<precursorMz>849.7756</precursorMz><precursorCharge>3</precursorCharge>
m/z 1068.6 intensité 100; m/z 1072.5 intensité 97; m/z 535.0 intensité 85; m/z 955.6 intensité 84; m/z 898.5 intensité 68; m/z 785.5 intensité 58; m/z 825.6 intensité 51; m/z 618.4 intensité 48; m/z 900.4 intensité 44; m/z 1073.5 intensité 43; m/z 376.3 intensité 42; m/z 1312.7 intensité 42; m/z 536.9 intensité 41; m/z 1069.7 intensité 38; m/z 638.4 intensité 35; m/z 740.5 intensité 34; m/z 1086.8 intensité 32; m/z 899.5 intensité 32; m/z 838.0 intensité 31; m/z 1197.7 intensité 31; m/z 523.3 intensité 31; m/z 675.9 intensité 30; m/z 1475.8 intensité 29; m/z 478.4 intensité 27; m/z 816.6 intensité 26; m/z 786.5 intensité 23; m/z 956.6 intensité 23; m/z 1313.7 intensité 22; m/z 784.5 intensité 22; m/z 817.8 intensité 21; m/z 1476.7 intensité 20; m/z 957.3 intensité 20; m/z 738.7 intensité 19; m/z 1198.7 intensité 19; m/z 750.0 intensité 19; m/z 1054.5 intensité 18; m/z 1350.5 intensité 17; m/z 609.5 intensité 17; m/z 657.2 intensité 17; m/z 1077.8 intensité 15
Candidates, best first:
#1 [TMT6plex]-LLTDILGIEDYN[Deamidated]GDM[Oxidation]DFK[TMT6plex] [firm]
Mass error: +7.1 ppm; Share of listed intensity explained: 80%; Cleavages seen: 10 of 17; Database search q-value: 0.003; Stretches of unproven order: L1-L6, N12-G13, D14-M15
Fragment annotation: y1 at 376.3 | b7²⁺ at 478.4 | y2 at 523.3 | y7²⁺ at 536.9 | y8²⁺ at 618.4 | y3 at 638.4 | b10²⁺ at 657.2 | y9²⁺ at 675.9 | b11²⁺ at 738.7 | y10²⁺ at 740.5 | b5 or y4 at 785.5 | y12²⁺ at 825.6 | b6 at 898.5 | b6 13C at 899.5 | y5 at 900.4 | b7 or b15²⁺ at 955.6 | y7-H2O at 1054.5 | b8 at 1068.6 | b8 13C at 1069.7 | y7 at 1072.5 | y7 13C at 1073.5 | b17²⁺ at 1086.8 | b9 at 1197.7 | b9 13C at 1198.7 | b10 at 1312.7 | b10 13C at 1313.7 | y9 at 1350.5 | b11 at 1475.8 | b11 13C at 1476.7

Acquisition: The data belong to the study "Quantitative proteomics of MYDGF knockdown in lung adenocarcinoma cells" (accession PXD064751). Organism(s): Homo sapiens. Proteins were digested with trypsin. Run on Orbitrap Fusion Lumos, fragmented with CID. Fragment tolerance: 0.5 m/z.